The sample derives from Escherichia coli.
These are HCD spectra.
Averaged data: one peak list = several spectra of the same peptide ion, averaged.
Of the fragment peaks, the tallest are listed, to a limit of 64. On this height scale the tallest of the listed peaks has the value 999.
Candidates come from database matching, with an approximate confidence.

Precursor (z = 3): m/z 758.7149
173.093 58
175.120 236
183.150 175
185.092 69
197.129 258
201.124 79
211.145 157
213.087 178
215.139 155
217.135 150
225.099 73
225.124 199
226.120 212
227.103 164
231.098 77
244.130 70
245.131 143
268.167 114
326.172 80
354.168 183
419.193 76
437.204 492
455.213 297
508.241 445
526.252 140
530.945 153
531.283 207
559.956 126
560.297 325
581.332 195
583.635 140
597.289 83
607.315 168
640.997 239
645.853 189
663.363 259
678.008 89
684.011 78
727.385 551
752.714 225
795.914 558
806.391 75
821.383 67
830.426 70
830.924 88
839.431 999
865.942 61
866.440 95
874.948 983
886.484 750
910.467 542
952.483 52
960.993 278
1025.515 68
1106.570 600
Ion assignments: 175.120: y1 | 663.363: y5 | 581.332: y9^2 | 645.853: y10^2 | 727.385: y11^2 | 795.914: y12^2 | 839.431: y13^2 | 874.948: y14^2 | 910.467: y15^2 | 960.993: y16^2 | 640.997: y16^3 | 1025.515: y17^2 | 684.011: y17^3 | 225.124: b2 | 354.168: b3 | 455.213: b4 | 526.252: b5 | 597.289: b6 | 821.383: b8 | 806.391: b14^2 | 830.426: y13-18^2 | 830.924: y13-17^2 | 865.942: y14-18^2 | 866.440: y14-17^2 | 952.483: y16-17^2 | 437.204: b4-18 | 508.241: b5-18 | 197.129: a2 | 326.172: a3 | 752.714: parent-18^3 | 173.093: internal TA | 213.087: internal ET-18 | 217.135: internal PF-28 | 225.099: internal SH | 226.120: internal TAA-18 | 231.098: internal ET | 244.130: internal TAA | 245.131: internal PF
Best hit: Q[-17.0265]LETAASHYETQLRPPFFR
Certainty: almost certain, 99%
Runners-up: none close
Mods: cyclisation to pyroglutamate on Q1 | Chemical formula: C104H152N28O30 | Theoretical neutral mass: 2273.1229 Da | Explained intensity: 72% | Order taken from the database: Q1-L2, T11-R14, P15-F18